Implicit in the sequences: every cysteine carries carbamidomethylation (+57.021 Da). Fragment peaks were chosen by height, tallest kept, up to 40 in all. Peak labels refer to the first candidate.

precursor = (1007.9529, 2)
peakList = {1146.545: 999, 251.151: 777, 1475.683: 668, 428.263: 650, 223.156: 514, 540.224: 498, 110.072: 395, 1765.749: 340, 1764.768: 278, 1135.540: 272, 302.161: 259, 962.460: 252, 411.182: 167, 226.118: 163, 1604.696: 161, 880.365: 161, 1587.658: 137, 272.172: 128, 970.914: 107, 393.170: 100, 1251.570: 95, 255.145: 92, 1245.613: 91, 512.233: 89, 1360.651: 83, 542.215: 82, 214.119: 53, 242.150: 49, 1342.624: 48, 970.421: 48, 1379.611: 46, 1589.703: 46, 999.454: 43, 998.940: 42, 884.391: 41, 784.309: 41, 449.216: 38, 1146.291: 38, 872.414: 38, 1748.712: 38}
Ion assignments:
y2+ +PR	272.172
y4+ +GV	428.263
y11+	1135.540
y15+	1475.683
y17+ +CE	1764.768
b2+ +HL	251.151
b3+ +C	411.182
b4+ +E	540.224
b8+	880.365
y2-NH3+	255.145
b3-H2O+	393.170
a2+	223.156
a4+	512.233
precursor-H2O++	998.940
internal-PGA	226.118
immonium H	110.072
Top hit: HLCEPGADGSETFADGVPR
Probability correct: 0.90
Also possible: n/a
Precursor mass error: +3.1 ppm
Share of listed intensity explained: 61%
Protein: Chromodomain-helicase-DNA-binding protein 3 (CHD3, Q12873)
Location: 1462-1480
Precursor neutral mass: 2013.891 Da

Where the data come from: The material is from Homo sapiens. Experimental condition: strain: HEK293T; material: cells; method: Q Exactive, data-dependent MS/MS. Cleaved with trypsin. Dissociation method: HCD.